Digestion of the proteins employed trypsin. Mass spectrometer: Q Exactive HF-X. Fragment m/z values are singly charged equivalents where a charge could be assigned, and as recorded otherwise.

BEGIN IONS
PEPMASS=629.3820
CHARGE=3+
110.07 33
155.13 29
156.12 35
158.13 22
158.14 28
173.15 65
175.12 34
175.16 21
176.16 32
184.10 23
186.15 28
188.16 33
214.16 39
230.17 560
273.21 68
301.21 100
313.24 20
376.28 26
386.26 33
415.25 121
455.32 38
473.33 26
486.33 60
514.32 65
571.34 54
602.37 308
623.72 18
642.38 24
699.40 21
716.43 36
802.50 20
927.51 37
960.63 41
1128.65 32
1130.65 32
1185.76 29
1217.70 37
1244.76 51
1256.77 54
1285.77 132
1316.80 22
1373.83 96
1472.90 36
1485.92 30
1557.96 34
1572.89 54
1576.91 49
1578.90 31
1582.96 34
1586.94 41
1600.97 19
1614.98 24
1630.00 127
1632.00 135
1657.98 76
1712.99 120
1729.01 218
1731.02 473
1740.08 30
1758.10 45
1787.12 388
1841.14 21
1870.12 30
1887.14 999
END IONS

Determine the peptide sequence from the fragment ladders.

Precursor neutral mass is 1885.124 Da (m/z 629.3820, charge state 3+).

The b ions, taken from the N-terminus, build up from a proton (1.007):
b1 301.21: +300.20 = A with the terminal +229.16
b2 415.25: +114.04 = N
b3 514.32: +99.07 = V
b4 571.34: +57.02 = G
b5 642.38: +71.04 = A
b6 699.40: +57.02 = G
b 927.51: +228.11 = maybe D + L/I, or E + V, or M + P; order not shown
Remaining mass between the last b ion and MH+ - H2O: 940.61 = a gap of unknown composition

These steps get as far as [TMT6plex]-ANVGAG[gap 228.11][gap 940.61], leaving the gaps open.

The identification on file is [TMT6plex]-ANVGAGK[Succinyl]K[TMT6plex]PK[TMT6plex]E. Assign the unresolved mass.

Gap 228.11 -> K[Succinyl] (228.111)
Gap 940.61 -> K[TMT6plex]PK[TMT6plex]E (940.611)
Total: 1885.124 Da calculated, 1885.124 Da from the precursor.

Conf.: probable, 90%
Marked peaks: 230.17 (cleaved tag); 273.21 (a1); 301.21 (b1); 415.25 (b2); 486.33 (a3); 514.32 (b3); 571.34 (b4); 602.37 (y3); 642.38 (b5); 699.40 (b6); 927.51 (b7); 1244.76 (y6)